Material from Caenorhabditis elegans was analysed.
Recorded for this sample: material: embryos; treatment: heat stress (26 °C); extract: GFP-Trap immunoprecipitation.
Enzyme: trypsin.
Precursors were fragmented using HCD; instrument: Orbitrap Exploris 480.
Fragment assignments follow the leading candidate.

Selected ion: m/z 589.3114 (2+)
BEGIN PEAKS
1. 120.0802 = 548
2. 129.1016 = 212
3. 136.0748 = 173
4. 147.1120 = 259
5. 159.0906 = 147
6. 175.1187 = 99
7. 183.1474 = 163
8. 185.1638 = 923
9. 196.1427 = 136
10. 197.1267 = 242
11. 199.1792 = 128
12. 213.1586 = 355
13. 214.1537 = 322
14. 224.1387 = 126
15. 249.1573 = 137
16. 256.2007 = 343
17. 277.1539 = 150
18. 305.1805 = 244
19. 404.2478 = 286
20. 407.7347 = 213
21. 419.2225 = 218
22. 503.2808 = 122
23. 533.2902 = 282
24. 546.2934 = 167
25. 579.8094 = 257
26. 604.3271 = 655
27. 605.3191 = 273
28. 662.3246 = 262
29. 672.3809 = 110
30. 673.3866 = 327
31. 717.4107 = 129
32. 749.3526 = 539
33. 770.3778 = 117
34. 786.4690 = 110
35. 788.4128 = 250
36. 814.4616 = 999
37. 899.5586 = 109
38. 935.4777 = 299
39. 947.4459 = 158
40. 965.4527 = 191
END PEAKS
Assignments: 147.1120 (y_1 +K) | 305.1805 (y_3 +GT) | 404.2478 (y_4 +V) | 533.2902 (y_5 +E) | 604.3271 (y_6 +A) | 717.4107 (y_7 +I) | 814.4616 (y_8 +P) | 407.7347 (y_8++) | 965.4527 (y_9 +C[+47.9847]) | 213.1586 (b_2 +VI) | 129.1016 (y_1-H2O) | 947.4459 (y_9-H2O) | 185.1638 (a_2)
Likeliest peptide: VIC[+47.9847]PIAEVGTK [probable]
Theoretical neutral mass: 1176.6060 Da
Matched intensity: 46%
Bonds covered: 8 of 10
Protein: Vitellogenin-6 (vit-6, P18948)
Organism: Caenorhabditis elegans
Observed mass: 1176.608 Da
Order not fixed by the main ion series: V1-I2, G9-T10